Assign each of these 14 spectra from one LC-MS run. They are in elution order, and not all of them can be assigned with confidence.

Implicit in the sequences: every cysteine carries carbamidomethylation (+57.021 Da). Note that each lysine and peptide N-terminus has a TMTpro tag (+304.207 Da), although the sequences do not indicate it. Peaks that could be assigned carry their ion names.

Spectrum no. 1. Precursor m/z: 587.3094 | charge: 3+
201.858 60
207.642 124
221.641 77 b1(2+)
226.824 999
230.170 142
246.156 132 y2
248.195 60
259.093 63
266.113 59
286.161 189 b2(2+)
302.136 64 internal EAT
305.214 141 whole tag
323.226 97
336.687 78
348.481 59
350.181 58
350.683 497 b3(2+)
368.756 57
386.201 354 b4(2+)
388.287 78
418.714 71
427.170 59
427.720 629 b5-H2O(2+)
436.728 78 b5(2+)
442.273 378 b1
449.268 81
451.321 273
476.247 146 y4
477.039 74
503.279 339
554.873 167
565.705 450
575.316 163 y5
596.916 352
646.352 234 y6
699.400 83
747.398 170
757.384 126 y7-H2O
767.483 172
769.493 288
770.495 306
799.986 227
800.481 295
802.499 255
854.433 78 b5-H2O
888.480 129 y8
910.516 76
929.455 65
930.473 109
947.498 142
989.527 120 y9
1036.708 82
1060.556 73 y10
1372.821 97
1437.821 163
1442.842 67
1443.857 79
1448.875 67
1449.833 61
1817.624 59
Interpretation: HEEATLT(fo)AVTEAR [70%]

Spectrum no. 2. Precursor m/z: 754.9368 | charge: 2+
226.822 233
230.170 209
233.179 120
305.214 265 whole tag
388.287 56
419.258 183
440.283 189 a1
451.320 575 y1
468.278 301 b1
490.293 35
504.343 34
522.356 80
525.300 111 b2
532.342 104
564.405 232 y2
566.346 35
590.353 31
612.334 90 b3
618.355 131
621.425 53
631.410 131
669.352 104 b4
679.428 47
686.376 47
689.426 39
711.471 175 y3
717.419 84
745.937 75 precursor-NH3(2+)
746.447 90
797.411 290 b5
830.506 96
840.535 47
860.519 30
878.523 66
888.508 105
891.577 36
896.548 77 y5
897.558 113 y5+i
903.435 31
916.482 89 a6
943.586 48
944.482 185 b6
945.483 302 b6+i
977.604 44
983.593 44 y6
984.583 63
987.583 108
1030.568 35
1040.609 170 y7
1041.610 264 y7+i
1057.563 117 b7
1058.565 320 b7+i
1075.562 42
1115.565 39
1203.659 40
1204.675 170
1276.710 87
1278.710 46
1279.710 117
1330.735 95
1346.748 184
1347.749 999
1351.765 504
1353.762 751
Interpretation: YGSGQFLK isolated at M+1 [90%]
Elemental formula: C58[13C]14H112N12[15N]4O18; Calculated mass: 1506.8692 Da; Protein match: Stress response protein (yhbH, Q6MR69); Organism: Bdellovibrio bacteriovorus

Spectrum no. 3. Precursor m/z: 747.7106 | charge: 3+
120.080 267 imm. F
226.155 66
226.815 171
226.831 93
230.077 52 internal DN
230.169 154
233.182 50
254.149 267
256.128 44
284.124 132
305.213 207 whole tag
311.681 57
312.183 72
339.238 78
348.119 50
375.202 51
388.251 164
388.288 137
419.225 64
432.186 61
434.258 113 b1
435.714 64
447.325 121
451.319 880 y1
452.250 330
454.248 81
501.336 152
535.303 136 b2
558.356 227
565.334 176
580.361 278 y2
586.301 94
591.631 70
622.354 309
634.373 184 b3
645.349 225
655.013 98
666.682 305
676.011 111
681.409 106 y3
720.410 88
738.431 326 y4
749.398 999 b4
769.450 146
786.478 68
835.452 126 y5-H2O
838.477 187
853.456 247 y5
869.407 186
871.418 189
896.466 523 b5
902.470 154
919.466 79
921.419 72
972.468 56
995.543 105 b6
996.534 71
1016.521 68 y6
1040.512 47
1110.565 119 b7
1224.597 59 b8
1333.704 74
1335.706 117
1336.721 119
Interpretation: ETVDFVDNYDGTEK isolated at M+1 [98%]
Elemental formula: C86[13C]14H152N18[15N]4O35; Calculated mass: 2239.1142 Da; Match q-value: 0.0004

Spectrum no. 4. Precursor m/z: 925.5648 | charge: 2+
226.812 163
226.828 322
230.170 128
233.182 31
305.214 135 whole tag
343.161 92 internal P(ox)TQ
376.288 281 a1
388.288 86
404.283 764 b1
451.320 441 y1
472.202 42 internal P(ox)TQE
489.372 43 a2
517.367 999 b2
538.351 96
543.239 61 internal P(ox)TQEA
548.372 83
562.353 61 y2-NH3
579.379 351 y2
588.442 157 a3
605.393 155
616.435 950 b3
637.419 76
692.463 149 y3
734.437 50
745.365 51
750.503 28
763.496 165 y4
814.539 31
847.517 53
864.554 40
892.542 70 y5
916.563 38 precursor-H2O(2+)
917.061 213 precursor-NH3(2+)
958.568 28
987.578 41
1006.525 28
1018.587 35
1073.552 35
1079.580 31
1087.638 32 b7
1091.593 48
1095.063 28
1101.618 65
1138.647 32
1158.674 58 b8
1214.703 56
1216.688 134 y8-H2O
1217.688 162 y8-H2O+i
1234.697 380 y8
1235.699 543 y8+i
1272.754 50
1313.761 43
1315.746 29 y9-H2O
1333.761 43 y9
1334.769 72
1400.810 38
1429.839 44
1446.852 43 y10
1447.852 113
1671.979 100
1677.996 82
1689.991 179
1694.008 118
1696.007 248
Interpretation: VLVP(ox)TQEAIQK [35%]

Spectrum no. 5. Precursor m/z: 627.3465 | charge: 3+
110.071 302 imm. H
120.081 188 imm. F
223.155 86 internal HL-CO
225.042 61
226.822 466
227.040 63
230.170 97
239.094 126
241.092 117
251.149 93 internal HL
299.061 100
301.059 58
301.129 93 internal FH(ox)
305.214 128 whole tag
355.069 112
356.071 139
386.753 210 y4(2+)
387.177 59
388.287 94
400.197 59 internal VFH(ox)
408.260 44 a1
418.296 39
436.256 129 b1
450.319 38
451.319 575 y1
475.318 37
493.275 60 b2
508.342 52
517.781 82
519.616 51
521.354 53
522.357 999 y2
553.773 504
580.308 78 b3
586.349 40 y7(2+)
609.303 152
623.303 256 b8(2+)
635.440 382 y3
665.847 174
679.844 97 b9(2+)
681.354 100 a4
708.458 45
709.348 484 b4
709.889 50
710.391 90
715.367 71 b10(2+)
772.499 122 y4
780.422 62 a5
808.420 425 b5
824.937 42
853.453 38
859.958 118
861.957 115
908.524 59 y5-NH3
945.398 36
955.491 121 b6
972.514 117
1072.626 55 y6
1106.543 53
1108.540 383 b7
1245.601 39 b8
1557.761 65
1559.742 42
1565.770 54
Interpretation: MGSEVFH(ox)HLAK [90%]
Elemental formula: C72[13C]14H136N18[15N]4O22S; Calculated mass: 1879.0271 Da; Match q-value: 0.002

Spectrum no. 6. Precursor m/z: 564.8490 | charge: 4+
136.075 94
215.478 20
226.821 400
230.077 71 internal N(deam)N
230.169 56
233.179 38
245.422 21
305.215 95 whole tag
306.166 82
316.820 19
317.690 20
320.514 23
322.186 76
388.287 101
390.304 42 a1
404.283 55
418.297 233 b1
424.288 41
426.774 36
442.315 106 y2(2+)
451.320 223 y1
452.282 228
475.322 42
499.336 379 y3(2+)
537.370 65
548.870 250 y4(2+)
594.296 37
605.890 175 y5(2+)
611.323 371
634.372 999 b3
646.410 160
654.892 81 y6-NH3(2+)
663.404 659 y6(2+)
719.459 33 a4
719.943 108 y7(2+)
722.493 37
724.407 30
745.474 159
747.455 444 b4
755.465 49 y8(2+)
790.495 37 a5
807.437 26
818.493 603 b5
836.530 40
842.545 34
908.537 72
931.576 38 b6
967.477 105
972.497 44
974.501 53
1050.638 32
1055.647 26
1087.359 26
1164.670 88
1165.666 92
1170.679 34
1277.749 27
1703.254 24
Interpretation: LTDLAIN(deam)NVNKK [50%] / LTDLALN(deam)NVNKK [50%]
I/L variants: identical fragment masses.

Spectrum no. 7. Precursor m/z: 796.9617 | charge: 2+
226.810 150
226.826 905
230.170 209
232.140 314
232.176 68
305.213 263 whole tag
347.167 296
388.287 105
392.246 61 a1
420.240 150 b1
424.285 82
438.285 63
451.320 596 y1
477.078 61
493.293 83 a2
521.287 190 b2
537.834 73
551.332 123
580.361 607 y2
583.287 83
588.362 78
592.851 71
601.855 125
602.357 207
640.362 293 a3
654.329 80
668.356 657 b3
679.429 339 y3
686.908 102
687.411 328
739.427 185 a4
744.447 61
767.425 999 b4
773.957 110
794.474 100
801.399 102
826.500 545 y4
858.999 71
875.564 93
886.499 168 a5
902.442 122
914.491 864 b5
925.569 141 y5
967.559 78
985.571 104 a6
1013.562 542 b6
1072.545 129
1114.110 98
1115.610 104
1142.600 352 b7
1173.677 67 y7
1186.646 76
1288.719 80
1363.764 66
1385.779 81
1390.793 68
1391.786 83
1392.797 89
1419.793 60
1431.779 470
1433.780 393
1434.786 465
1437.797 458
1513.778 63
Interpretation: S(fo)TFVFVEK [90%]
Elemental formula: C63[13C]14H119N11[15N]4O20; Calculated mass: 1591.9107 Da; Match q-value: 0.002; Protein match: EF-hand domain-containing protein (Bd2723, Q6MJP7); Organism: Bdellovibrio bacteriovorus

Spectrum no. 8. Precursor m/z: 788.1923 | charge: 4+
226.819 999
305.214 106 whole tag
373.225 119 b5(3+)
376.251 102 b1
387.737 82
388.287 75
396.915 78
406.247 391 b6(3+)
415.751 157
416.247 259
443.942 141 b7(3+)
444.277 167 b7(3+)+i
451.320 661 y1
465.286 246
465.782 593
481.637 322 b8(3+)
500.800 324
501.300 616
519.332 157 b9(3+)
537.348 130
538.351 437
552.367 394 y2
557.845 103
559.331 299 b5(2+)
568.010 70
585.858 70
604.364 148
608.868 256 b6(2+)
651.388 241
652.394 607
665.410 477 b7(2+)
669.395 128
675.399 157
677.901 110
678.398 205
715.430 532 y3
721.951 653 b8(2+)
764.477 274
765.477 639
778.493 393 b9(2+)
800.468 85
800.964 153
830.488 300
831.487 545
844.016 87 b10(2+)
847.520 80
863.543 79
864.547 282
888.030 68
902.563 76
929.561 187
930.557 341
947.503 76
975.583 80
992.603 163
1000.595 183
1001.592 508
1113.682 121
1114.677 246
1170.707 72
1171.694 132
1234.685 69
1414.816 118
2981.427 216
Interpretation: AHKGDVILIMSN(deam)GGFDGIYTK [90%]
Elemental formula: C124[13C]21H232N28[15N]6O40S; Calculated mass: 3148.7412 Da; Protein match: Mpl protein (mpl, Q6MLQ5); Organism: Bdellovibrio bacteriovorus

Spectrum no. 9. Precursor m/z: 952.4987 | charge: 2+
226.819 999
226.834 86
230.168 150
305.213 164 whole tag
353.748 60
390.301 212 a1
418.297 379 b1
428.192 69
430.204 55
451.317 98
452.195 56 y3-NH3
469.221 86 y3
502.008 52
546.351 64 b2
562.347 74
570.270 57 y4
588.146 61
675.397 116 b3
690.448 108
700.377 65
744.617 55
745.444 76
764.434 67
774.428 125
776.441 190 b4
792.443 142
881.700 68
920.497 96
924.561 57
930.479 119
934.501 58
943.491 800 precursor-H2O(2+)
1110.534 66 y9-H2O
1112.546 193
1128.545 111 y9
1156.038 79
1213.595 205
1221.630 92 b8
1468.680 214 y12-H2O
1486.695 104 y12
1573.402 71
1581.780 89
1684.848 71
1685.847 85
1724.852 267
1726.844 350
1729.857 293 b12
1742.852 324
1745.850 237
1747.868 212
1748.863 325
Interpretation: LQETP(ox)FGQLTYMR [40%]

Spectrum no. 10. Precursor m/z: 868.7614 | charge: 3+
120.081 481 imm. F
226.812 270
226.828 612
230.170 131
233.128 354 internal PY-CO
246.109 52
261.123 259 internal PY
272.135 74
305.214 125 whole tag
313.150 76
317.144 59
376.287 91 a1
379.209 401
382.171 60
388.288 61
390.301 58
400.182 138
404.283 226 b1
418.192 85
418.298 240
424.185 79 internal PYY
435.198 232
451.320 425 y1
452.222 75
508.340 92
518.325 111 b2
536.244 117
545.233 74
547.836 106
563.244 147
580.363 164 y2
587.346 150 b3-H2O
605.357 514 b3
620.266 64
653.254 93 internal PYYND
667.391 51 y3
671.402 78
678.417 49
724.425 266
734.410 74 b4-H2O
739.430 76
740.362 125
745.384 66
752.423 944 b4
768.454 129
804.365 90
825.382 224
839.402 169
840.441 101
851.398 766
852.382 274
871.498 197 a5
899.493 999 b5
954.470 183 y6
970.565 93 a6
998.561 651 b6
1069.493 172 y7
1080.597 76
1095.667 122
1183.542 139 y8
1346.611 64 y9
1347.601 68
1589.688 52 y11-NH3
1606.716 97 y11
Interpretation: VNSFFVPYYNDDS(fo)GSEK [90%]
Elemental formula: C106[13C]14H172N22[15N]4O38; Calculated mass: 2603.2677 Da; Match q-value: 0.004; Protein match: Uncharacterized protein (Bd2403, Q6MKI7); Organism: Bdellovibrio bacteriovorus

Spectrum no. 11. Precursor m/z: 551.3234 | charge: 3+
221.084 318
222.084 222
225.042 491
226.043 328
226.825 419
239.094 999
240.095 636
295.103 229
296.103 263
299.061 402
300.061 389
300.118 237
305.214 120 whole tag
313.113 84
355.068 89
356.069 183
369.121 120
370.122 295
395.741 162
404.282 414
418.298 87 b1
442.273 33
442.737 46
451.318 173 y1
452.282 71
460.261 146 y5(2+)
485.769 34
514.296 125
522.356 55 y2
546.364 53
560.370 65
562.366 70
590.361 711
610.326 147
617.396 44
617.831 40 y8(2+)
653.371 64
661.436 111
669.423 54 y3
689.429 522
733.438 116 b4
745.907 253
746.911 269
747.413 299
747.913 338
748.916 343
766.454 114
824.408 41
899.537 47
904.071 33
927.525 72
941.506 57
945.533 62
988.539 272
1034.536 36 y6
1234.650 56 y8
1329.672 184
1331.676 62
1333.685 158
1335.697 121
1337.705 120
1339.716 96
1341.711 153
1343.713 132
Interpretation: LSLDEVFAK + a sodium ion in place of a proton (+21.982 Da) (site open) [40%]

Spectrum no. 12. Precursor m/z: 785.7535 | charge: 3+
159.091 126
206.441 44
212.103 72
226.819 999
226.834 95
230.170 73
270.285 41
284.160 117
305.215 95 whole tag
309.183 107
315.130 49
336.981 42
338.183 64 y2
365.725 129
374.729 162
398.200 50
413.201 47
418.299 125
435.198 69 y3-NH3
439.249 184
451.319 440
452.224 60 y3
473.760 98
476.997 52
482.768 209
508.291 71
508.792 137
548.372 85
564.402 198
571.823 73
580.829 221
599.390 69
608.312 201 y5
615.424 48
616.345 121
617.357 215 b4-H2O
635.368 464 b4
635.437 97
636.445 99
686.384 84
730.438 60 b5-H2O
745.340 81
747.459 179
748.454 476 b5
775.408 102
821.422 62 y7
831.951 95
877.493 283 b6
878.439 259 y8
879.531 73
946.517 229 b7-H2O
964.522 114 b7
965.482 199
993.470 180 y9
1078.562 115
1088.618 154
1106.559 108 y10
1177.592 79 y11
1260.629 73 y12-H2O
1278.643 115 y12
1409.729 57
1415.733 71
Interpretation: ASATIESLTALS(fo)GNVGVNYR [80%]

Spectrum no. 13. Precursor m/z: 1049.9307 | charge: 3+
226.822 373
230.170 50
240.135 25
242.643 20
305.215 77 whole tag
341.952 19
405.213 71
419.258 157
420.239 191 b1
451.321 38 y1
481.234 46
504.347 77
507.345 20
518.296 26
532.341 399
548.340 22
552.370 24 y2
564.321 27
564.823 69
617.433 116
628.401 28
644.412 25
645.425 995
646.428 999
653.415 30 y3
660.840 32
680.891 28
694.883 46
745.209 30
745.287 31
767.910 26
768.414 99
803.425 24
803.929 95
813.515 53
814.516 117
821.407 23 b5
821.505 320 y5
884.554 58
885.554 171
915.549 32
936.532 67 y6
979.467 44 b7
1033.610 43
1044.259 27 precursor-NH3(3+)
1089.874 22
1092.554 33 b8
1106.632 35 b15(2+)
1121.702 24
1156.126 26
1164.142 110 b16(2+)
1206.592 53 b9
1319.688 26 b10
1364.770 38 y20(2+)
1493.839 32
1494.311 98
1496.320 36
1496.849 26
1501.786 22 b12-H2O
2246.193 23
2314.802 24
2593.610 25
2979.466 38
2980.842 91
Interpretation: N(deam)SQGESALNLSLFLKDPATTK [90%] / NSQ(deam)GESALNLSLFLKDPATTK [5%]
These differ only in where the modification sits.
Elemental formula: C121[13C]21H234N28[15N]6O44; Calculated mass: 3146.7645 Da; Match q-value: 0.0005

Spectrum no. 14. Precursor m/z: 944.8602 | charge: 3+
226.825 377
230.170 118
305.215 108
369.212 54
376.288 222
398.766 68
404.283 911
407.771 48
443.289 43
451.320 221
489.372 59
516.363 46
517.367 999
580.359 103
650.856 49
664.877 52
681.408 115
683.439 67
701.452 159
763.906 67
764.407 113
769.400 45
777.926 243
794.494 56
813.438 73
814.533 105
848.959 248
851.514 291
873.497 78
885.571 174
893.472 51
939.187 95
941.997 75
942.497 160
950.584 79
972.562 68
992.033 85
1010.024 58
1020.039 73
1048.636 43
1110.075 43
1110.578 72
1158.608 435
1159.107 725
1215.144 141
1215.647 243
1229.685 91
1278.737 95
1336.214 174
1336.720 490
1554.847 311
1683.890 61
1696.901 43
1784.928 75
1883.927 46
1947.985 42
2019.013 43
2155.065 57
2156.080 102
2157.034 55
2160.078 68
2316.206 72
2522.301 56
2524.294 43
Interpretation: no reliable match

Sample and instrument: The digest was prepared with trypsin. Spectrometer: Orbitrap Fusion Lumos.